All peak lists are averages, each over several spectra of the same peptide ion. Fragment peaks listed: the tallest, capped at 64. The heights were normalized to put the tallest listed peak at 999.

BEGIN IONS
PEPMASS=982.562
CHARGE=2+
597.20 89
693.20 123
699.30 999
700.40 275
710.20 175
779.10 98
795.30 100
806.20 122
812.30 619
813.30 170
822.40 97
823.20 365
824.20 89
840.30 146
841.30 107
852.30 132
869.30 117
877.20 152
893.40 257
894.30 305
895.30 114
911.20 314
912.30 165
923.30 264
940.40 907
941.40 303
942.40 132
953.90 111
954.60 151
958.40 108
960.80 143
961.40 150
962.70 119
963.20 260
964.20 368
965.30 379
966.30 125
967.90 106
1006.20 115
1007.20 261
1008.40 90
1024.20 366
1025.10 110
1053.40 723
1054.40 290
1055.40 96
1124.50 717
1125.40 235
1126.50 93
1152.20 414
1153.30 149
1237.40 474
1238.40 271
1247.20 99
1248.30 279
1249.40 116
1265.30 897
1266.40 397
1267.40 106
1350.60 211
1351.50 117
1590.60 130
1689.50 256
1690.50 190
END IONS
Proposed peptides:
1. NSINNALLAIQLPDLVQK	99%
Mods: none; Bond coverage: 9 of 17; Protein: Homoaconitase, mitochondrial (lys2, Q9UT74); Location: 633-650; Organism: Schizosaccharomyces pombe
Marked peaks: 699.30: y6, 700.40: y6 M+1, 710.20: b7-NH3, 812.30: y7, 813.30: y7 M+1, 823.20: b8-NH3, 824.20: b8-NH3 M+1, 840.30: b8, 911.20: b9, 912.30: b9 M+1, 923.30: y8-NH3, 940.40: y8, 941.40: y8 M+1, 1006.20: b10-H2O, 1007.20: b10-NH3, 1024.20: b10, 1025.10: b10 M+1, 1053.40: y9, 1054.40: y9 M+1, 1124.50: y10, 1125.40: y10 M+1, 1152.20: b11, 1153.30: b11 M+1, 1237.40: y11, 1238.40: y11 M+1, 1265.30: b12, 1266.40: b12 M+1, 1350.60: y12, 1351.50: y12 M+1, 1590.60: b15, 1689.50: b16, 1690.50: b16 M+1

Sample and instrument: Species sampled: Schizosaccharomyces pombe. Fragmentation mode: CID. MS2 resolution: low (0.5 m/z tolerance).